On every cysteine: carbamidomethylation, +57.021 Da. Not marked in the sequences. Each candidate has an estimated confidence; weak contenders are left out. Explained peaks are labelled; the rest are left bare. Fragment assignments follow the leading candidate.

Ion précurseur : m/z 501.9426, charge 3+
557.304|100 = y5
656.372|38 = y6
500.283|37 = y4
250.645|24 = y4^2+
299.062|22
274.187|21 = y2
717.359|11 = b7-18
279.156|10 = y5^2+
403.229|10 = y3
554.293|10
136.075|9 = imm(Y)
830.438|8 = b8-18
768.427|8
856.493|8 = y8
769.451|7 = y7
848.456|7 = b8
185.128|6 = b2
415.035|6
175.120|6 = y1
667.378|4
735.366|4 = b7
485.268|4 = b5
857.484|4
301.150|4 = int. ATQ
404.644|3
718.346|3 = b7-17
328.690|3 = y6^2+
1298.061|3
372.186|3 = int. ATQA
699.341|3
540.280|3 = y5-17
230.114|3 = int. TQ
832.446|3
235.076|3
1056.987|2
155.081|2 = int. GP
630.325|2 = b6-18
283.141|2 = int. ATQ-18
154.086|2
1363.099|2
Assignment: LATQAYSLVGPEVR
ID confidence: 99%
Modified residues: none
Elemental formula: C67H110N18O21
Precursor mass error: -2.2 ppm
Explained intensity: 82%
Protein: CXADR-like membrane protein (CLMP, Q9H6B4)
Protein's organism: Homo sapiens
Precursor neutral mass: 1502.806 Da
Stretches of unproven order: L1-A2, T3-A5

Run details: Material from Homo sapiens was analysed. Ion dissociation was performed by HCD.